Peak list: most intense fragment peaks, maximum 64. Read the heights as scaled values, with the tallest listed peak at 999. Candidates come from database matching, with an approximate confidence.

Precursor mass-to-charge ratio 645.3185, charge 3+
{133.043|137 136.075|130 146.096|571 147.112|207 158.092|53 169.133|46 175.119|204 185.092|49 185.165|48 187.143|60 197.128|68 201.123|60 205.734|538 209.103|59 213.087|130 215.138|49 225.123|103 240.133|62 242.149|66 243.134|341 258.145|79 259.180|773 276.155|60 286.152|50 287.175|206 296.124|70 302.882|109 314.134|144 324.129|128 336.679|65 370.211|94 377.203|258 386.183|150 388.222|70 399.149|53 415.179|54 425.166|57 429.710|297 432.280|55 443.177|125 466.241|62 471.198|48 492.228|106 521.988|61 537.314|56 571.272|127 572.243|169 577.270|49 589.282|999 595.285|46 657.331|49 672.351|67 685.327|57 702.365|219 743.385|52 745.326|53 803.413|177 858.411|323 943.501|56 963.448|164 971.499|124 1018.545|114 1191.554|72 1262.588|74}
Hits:
  [Delta:H(2)C(2)]-LFTFHADIC[Carbamidomethyl]TLPDTEK, 85%
Monoisotopic mass: 1932.9292 Da
Cleavages seen: 13 of 15
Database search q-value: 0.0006
Protein's organism: Bos taurus
Neutral mass: 1932.934 Da
Peak annotations: {"immonium C(cam)": 133.043, "y(1)": 147.112, "internal PD-CO": 185.092, "internal TL-CO": 187.143, "internal TL-H2O": 197.128, "internal HA": 209.103, "internal PD": 213.087, "internal TL": 215.138, "y(2)-H2O": 258.145, "a(2)": 259.180, "y(2)": 276.155, "b(2)": 287.175, "internal PDT-H2O": 296.124, "internal PDT": 314.134, "internal HAD": 324.129, "b(5)²⁺": 336.679, "b(3)-H2O": 370.211, "y(3)": 377.203, "internal TFH": 386.183, "b(3)": 388.222, "b(7)²⁺": 429.710, "internal PDTE": 443.177, "internal FHAD": 471.198, "y(4)": 492.228, "y(5)-H2O": 571.272, "y(5)": 589.282, "b(5)": 672.351, "y(6)": 702.365, "b(6)": 743.385, "y(7)": 803.413, "b(7)": 858.411, "a(8)": 943.501, "y(8)": 963.448, "b(8)": 971.499, "y(10)": 1191.554, "y(11)": 1262.588}

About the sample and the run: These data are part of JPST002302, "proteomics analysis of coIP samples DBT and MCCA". The sample under study is from Mus musculus. Conditions of this sample: genotype: wild type; treatment: IgG control pull-down. Proteins were subjected to digestion with trypsin. Instrument: Q Exactive; fragmentation: HCD.